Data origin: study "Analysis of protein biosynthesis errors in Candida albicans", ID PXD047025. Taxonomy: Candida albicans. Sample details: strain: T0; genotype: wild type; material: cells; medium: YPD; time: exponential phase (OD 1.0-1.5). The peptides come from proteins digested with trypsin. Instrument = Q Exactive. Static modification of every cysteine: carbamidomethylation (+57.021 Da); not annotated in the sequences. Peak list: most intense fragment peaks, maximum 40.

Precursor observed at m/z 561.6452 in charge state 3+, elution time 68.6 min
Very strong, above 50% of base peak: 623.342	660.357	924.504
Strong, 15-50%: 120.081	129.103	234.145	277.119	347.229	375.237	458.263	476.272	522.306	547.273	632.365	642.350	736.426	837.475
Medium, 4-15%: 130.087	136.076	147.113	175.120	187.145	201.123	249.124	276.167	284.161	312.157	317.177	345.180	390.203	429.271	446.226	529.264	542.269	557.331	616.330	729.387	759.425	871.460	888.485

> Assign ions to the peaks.
ion	m/z
y1	147.113
y2	234.145
y3	347.229
y4	476.272
y5	623.342
y6	736.426
y7	837.475
y8	924.504
b4	446.226
b5	547.273
b6	660.357
b7	759.425
y1-H2O	129.103
y1-NH3	130.087
y4-H2O	458.263
b5-H2O	529.264
b6-H2O	642.350
a6	632.365
internal LS	201.123
internal FE-CO	249.124
internal FE	277.119
internal TKD	345.180
internal LFE	390.203
Imm-F	120.081

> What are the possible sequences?
TTKDTLVSTLFELSK
Estimated probability: 0.99

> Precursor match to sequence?
theoretical_mz=561.6452; error=0.0 ppm.

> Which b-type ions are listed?
b4, b5, b6 and b7.

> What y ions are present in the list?
y1, y2, y3, y4, y5, y6, y7 and y8.

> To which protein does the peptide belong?
Transcriptional regulator HMO1 (HMO1, Q59PR9), residues 6 to 20.